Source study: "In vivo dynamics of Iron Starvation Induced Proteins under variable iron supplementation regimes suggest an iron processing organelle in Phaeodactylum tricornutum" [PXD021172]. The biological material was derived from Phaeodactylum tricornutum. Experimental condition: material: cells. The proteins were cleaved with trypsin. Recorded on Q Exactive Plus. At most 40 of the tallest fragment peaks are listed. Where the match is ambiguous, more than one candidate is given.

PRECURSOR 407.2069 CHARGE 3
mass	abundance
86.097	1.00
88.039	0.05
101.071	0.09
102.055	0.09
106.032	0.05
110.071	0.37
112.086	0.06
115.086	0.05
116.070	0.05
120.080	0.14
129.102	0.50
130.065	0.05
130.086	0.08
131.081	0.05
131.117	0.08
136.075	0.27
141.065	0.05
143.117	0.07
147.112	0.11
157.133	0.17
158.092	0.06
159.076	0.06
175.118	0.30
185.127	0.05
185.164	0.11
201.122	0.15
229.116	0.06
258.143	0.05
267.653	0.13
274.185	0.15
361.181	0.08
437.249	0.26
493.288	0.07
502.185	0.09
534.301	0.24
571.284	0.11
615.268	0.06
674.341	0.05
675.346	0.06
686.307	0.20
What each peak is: 86.097 = imm L/I, 88.039 = imm D, 112.086 = imm R-NH3, 136.075 = imm Y, 157.133 = a2, 158.092 = y1-NH3, 175.118 = y1, 185.127 = b2, 267.653 = y4 2+, 274.185 = y2, 437.249 = y3, 502.185 = internal-RDDD, 534.301 = y4, 571.284 = b5, 686.307 = b6
Best hit: ALRDDDPYVR - 99%
Mods: none; Calculated monoisotopic mass: 1218.5993 Da; Cleavages seen: 6 of 9; Taxon: Phaeodactylum tricornutum; Measured neutral mass: 1218.599 Da